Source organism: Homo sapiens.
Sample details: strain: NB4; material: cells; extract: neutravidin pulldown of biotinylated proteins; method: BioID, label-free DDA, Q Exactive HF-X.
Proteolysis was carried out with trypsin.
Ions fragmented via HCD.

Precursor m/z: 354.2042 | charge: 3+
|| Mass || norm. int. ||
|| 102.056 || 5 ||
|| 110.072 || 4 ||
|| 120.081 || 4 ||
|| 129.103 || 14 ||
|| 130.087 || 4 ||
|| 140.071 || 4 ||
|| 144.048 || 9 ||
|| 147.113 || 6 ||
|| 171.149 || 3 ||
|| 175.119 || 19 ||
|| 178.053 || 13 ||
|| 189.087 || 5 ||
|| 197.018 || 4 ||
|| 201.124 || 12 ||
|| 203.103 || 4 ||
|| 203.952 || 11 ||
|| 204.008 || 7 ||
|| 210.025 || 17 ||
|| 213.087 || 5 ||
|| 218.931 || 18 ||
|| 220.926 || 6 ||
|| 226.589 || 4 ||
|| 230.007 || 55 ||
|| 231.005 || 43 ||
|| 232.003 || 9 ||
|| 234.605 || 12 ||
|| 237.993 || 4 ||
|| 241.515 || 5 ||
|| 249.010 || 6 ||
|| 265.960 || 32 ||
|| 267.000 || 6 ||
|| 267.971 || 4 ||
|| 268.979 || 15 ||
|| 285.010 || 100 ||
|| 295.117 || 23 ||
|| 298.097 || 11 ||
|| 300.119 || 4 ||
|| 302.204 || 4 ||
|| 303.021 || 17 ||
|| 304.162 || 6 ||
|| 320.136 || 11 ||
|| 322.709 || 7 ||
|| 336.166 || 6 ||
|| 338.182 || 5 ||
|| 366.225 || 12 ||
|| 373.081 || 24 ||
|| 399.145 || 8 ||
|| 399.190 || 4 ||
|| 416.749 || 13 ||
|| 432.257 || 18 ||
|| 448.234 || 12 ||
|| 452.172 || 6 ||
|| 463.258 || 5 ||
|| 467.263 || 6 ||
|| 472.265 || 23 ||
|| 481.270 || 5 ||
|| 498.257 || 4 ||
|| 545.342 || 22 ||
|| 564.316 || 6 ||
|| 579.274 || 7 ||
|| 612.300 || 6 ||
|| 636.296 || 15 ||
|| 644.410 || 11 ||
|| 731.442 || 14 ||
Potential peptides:
1. VETSVIKER	0.99
Error: -1.6 ppm; Share of listed intensity explained: 22%; Cleavages seen: 8 of 8; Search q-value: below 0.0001; From protein: Dachshund homolog 1 (DACH1, Q9UI36); Precursor neutral mass: 1059.591 Da; Stretches of unproven order: none
Annotation: y1 +R at 175.119, y2 +E at 304.162, y3 +K at 432.257, y4 +I at 545.342, y5 +V at 644.410, y5^2 at 322.709, y6 +S at 731.442, y6^2 at 366.225, y7^2 +T at 416.749, y8^2 +E at 481.270, y8-H2O^2 at 472.265, b4-H2O at 399.190, b5-H2O at 498.257, a2 at 201.124, imm. E at 102.056